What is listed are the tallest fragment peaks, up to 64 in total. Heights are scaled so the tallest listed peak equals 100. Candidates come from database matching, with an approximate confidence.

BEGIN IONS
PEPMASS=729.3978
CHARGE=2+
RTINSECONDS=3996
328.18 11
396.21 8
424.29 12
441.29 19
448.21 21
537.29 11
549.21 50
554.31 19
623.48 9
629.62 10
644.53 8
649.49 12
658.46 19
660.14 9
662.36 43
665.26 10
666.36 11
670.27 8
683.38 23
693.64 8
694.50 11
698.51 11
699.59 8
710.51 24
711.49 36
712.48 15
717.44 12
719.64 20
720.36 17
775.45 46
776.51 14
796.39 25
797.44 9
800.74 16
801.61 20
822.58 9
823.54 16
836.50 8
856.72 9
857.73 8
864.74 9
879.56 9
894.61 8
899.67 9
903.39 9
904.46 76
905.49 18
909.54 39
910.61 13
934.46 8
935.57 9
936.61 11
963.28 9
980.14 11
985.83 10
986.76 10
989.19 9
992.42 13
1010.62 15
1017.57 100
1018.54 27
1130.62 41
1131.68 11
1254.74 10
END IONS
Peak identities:
ion	m/z
b4	328.18
b5-NH3	424.29
b5	441.29
y4	448.21
b6-NH3	537.29
y5	549.21
b6	554.31
y12++	658.46
y6	662.36
b7-NH3	666.36
b7	683.38
precursor-H2O++	720.36
y7	775.45
y7 isotope	776.51
b8	796.39
b8 isotope	797.44
y8	904.46
y8 isotope	905.49
b9	909.54
b9 isotope	910.61
b10	1010.62
y9	1017.57
y9 isotope	1018.54
y10	1130.62
y10 isotope	1131.68
b12	1254.74
Sequence: AAGQILELLTDEGK
Assignment confidence: confident, 99%
Other possibilities: none found
Mods: none | Chemical formula: C63H108N16O23 | Monoisotopic mass: 1456.7773 Da | Matched intensity: 61% | Bond coverage: 9 of 13 | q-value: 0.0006 | Order not shown by the fragments: G3-Q4, D11-E12, G13-K14

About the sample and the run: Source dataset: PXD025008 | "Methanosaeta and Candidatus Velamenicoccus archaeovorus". Experimental condition: run type: fraction series; organism: Methanosaeta and Candidatus Velamenicoccus archaeovorus (enrichment culture); material: cells; medium: methanogenic medium with limonene as carbon source; fraction: gel slice 10. Digestion of the proteins employed trypsin. Tandem mass spectra were obtained on LTQ Orbitrap Velos by means of CID fragmentation. Fragments were measured at unit resolution, so match them within 0.5 m/z.